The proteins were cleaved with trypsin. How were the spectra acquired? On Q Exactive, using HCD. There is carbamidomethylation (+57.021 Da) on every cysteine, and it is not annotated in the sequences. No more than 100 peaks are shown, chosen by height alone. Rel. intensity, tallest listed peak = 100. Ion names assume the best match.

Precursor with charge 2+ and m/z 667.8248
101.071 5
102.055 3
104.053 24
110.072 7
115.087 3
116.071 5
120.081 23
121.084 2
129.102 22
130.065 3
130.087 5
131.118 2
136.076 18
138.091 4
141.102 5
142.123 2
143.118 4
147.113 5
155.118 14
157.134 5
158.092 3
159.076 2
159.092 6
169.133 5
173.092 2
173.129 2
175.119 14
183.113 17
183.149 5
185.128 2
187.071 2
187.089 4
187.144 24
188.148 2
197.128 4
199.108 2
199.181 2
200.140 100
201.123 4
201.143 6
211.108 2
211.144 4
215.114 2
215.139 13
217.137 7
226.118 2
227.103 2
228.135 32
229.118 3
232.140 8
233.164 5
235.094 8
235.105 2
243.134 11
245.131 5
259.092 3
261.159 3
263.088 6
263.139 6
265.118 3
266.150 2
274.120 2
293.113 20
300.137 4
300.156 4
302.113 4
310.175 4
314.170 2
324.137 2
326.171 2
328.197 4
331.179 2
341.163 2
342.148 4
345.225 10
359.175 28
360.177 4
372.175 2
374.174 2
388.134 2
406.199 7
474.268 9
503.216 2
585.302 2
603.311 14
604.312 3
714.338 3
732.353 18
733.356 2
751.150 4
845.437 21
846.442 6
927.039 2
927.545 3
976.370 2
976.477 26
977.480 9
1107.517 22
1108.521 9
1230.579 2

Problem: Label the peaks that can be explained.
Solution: y1 175.119, y2 232.140, y3 345.225, y4 474.268, y7 845.437, y8 976.477, y9 1107.517, b2 228.135, b3 359.175, y1-17 158.092, y2-17 215.114, y3-17 328.197, y5-18 585.302, b2-17 211.108, b3-18 341.163, b3-17 342.148, b6-18 714.338, a2 200.140, a3 331.179, int LE-28 215.139, int LM-28 217.137, int MM-28 235.094, int LE 243.134, int LM 245.131, int EE 259.092, int MM 263.088, int ELG 300.156, int LEE 372.175, int MLE 374.174, int EEE 388.134, int MLEE 503.216, imm(E) 102.055, imm(M) 104.053, a2 isotope 201.143, b3 isotope 360.177, y7 isotope 846.442, y8 isotope 977.480, y9 isotope 1108.521

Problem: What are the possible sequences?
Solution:
- NLMMLEEELGR (confidence 0.99)

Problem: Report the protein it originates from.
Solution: Ig-like domain-containing protein (A0A1I8ITN0), residues 1337 to 1347 (shared; other genes: 5).

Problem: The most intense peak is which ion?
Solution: m/z 200.140 is labelled a2, which refers to the first 2 residues (NL), charge 1+, minus CO.

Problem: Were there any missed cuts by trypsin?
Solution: No missed cleavages.

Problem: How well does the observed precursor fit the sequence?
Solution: The error is -1.5 ppm, given a calculated m/z of 667.8258.